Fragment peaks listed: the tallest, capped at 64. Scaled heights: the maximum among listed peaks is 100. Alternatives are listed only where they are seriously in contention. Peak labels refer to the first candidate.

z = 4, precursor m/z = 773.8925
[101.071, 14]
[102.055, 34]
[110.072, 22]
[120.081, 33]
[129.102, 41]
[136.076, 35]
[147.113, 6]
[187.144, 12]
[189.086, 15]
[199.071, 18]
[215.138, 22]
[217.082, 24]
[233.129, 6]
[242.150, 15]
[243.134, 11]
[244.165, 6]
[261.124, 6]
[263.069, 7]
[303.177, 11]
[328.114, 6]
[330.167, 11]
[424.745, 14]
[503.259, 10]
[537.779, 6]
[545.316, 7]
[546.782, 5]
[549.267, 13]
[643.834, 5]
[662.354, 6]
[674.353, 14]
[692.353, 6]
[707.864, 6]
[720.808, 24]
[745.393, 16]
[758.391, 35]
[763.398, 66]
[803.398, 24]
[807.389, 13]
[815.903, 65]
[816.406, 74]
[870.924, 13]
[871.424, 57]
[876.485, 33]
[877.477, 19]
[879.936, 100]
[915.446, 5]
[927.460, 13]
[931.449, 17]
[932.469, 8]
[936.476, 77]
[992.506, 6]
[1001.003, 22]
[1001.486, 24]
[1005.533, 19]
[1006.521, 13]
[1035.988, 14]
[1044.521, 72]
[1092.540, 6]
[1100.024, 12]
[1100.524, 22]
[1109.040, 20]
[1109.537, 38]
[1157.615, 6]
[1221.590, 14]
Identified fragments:
- y1+, 147.113
- y4+, 545.316
- y5+, 674.353
- y6+, 803.398
- y7+, 931.449
- y9+, 1157.615
- y10++, 643.834
- y11++, 707.864
- y12++, 758.391
- y13++, 815.903
- y14++, 879.936
- y15++, 936.476
- y16++, 1001.003
- y17++, 1044.521
- y18++, 1109.040
- b2+, 215.138
- b6+, 692.353
- b7+, 763.398
- b8+, 876.485
- b9+, 1005.533
- b9++, 503.259
- b10+, 1092.540
- b10++, 546.782
- b11+, 1221.590
- y1-H2O+, 129.102
- y13-NH3++, 807.389
- y14-H2O++, 870.924
- y14-NH3++, 871.424
- y15-H2O++, 927.460
- y17-NH3++, 1035.988
- y18-H2O++, 1100.024
- y18-NH3++, 1100.524
- b7-H2O+, 745.393
- b10-H2O++, 537.779
- a2+, 187.144
- int(ES-CO), 189.086
- int(ES-H2O), 199.071
- int(ES), 217.082
- int(LQ), 242.150
- int(LE), 243.134
- int(LES), 330.167
- imm(Q), 101.071
- imm(E), 102.055
- imm(F), 120.081
- y13++ 13C, 816.406
- y18++ 13C, 1109.537
Top candidate: LTKDFSALESQ(deam)LQDTQELLQEENRQK [high]
Modifications: deamidation on Q11 | Elemental formula: C131H214N36O50 | Calculated monoisotopic mass: 3091.5310 Da | Matched intensity: 83% | Protein: Myosin-9 (MYH9, P35579) | Neutral mass: 3091.541 Da | Order taken from the database: L1-T2, K3-S6, N23-Q25

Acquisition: Source organism: Homo sapiens. Experimental condition: strain: HUVEC; material: endothelial cell lysate immunoprecipitate; genotype: p130Cas 15F mutant overexpression; treatment: VEGF; time: 30 min; extract: p130Cas IP; method: nanoLC-MS/MS Q Exactive, label-free DDA. The proteins underwent trypsin digestion. Fragmentation | HCD.